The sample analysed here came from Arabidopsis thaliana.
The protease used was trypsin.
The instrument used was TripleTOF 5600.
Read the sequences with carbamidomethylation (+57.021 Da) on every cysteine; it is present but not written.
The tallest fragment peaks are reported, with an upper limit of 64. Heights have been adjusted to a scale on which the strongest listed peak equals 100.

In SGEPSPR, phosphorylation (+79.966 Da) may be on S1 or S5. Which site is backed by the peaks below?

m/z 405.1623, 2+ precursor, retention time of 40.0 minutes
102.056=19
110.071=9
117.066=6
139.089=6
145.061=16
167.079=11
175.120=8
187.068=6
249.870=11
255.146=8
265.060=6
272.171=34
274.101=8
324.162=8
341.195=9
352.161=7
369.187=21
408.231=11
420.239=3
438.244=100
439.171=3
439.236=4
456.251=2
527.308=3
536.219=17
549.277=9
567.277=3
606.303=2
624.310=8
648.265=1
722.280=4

When tested against b2 at 145.061, b3 at 274.101 and y4 at 536.219, the placement at S5 holds and the placement at S1 does not. SGEPS(ph)PR, with S5 as the site.

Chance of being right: 0.99
Explained peaks:
mz,ion
102.056,immonium E
117.066,a2
145.061,b2
175.120,y1
255.146,y2-17
265.060,internal PS(ph)
272.171,y2
274.101,b3
341.195,y3-98
438.244,y4-98
439.171,y3
536.219,y4
624.310,y6-98
722.280,y6